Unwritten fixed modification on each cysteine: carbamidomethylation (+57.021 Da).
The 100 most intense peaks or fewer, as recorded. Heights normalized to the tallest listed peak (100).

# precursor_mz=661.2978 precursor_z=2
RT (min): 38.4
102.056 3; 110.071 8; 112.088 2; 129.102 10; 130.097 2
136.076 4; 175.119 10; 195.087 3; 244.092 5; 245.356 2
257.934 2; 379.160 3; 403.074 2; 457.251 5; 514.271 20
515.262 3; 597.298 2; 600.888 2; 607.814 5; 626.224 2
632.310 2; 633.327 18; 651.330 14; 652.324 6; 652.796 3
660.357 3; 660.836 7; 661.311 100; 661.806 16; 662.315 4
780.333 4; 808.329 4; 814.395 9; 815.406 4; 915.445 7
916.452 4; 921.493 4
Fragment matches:
102.056  imm(E)
110.071  imm(H)
112.088  imm(R-NH3)
136.076  imm(Y)
175.119  y1
195.087  int. HG
244.092  b3
457.251  y4
514.271  y5
651.330  y6
652.796  precursor-NH3++
780.333  a7
808.329  b7
814.395  y7
815.406  y7 isotope
915.445  y8
916.452  y8 isotope
Leading candidate: GGEYTYHGPGQR (very strong)
PTMs: none
Elemental formula: C57H80N18O19
Precursor mass error: -2.8 ppm
Explained intensity: 35%
Cleavages seen: 7 of 11
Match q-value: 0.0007
Precursor neutral mass: 1320.581 Da

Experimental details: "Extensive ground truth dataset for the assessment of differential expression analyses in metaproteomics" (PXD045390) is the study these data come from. Peptides were generated by digestion with trypsin. Data were collected with HCD fragmentation on Orbitrap Exploris 480.